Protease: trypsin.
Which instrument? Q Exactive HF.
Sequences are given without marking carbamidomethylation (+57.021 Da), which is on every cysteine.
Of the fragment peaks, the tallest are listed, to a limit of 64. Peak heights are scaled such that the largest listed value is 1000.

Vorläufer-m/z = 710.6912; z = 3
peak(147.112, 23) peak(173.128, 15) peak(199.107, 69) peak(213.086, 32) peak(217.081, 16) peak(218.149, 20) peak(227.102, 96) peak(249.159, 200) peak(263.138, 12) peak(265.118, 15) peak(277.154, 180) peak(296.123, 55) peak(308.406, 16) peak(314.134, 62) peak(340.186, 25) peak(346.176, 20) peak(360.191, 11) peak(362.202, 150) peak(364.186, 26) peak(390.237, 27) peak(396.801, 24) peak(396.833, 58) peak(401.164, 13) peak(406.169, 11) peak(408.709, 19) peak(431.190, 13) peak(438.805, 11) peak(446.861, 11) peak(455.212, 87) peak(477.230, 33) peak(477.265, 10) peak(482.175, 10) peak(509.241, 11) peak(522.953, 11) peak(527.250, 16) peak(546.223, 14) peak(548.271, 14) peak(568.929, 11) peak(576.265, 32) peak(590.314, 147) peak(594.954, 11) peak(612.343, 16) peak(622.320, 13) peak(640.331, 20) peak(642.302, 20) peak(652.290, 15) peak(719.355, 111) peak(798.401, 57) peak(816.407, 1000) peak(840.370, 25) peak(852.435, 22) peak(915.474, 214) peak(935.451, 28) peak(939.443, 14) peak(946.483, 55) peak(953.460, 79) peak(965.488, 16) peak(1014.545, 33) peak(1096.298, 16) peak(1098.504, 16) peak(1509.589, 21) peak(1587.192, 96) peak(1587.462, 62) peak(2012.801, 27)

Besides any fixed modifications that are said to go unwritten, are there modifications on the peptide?
Negative.

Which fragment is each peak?
y(1) = 147.11, y(2) = 218.15, y(4) = 362.20, y(5) = 477.23, y(6) = 590.31, y(7) = 719.36, y(8) = 816.41, y(8)++ = 408.71, y(9) = 915.47, y(10) = 1014.55, b(2) = 277.15, b(3) = 390.24, b(5) = 640.33, b(8) = 953.46, y(8)-H2O = 798.40, b(5)-H2O = 622.32, b(8)-H2O = 935.45, b(9)-H2O = 1098.50, a(2) = 249.16, internal PE-CO = 199.11, internal PD = 213.09, internal DT = 217.08, internal PE = 227.10, internal YV = 263.14, internal TY = 265.12, internal PDT-H2O = 296.12, internal PDT = 314.13, internal PEL = 340.19, internal IYS-H2O = 346.18, internal IYS = 364.19, internal SPDT = 401.16, internal PELD = 455.21, internal YIYS = 527.25, internal PDTYV = 576.27

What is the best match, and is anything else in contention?
LYIYSPDTYVVPELDGSAK, confident, 99%

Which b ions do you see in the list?
b2, b3, b5 and b8.

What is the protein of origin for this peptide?
Basement membrane-specific heparan sulfate proteoglycan core protein (A0A5K4F322), residues 2242 to 2260; the same sequence is also encoded elsewhere (other genes: 1).

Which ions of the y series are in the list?
y1, y2, y4, y5, y6, y7, y8, y9 and y10.

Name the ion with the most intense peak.
The ion y(8) gives the peak at m/z 816.407; it corresponds to the last 8 residues (PELDGSAK), charge 1+.